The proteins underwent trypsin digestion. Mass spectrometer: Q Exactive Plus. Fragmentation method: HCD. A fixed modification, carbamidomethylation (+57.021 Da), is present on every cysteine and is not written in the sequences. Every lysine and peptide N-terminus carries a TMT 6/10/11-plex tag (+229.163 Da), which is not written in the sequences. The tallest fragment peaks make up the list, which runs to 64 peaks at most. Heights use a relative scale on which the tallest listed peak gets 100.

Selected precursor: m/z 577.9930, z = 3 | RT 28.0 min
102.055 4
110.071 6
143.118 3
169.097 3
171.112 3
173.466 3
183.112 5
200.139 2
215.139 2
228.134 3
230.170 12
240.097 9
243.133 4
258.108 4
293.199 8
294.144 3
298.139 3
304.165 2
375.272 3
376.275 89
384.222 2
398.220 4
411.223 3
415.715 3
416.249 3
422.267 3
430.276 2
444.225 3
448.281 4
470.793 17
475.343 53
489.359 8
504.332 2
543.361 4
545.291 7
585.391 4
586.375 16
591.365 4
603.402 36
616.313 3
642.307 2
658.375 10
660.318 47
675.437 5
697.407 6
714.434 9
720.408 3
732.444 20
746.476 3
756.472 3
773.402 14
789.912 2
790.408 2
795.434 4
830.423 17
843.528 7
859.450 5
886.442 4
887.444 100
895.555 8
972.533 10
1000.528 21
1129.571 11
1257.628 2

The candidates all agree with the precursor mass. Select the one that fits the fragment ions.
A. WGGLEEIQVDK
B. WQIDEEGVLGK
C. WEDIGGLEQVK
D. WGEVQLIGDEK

C.

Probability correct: 99%
Peak labels:
102.055	imm(E)
143.118	IG-CO internal
171.112	IG internal
200.139	QV-CO internal
215.139	LE-CO internal
228.134	QV internal
230.170	intact tag
240.097	EQ-H2O internal
243.133	LE internal
258.108	EQ internal
376.275	y1
416.249	b1
475.343	y2
545.291	b2
585.391	y3-H2O
586.375	y3-NH3
603.402	y3
642.307	b3-H2O
660.318	b3
714.434	y4-H2O
732.444	y4
773.402	b4
830.423	b5
859.450	a6
887.444	b6
972.533	a7
1000.528	b7
1129.571	b8
1257.628	b9